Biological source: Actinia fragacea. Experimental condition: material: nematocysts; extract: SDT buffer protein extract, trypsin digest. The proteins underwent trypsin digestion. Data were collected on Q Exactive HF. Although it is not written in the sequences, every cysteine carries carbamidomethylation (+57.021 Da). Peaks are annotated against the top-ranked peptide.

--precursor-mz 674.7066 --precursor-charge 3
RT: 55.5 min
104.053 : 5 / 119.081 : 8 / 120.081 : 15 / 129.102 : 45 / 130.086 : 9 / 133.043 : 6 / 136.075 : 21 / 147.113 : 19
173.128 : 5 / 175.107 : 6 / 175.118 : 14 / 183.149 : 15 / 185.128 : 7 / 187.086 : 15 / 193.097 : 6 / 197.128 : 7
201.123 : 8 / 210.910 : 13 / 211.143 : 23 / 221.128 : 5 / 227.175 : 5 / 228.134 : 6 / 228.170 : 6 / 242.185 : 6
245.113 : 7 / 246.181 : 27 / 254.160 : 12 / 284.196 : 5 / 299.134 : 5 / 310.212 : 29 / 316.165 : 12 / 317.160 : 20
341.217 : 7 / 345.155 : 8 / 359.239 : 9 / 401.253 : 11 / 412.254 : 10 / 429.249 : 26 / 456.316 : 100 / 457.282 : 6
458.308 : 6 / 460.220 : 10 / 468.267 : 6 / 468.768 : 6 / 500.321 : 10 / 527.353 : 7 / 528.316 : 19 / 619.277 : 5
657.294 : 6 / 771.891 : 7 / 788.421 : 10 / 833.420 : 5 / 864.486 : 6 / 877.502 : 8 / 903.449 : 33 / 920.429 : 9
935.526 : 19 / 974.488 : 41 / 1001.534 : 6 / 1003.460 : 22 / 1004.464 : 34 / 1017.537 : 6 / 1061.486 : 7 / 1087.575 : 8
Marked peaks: [(175.118, "y1 +R"), (359.239, "y3 +AL"), (458.308, "y4 +V"), (788.421, "y7 +DSQ"), (903.449, "y8 +D"), (974.488, "y9 +A"), (1087.575, "y10 +L"), (242.185, "b2 +IK"), (864.486, "b8"), (935.526, "b9 +A"), (468.267, "b9^2"), (833.420, "y16-18^2"), (468.768, "b9^2 13C")]
Candidates, best first:
  IKPNSPLNALADDSQVALR	99%
Mods: none
Theoretical neutral mass: 2021.0906 Da
Intensity explained: 19%
Backbone bonds with an ion: 9 of 18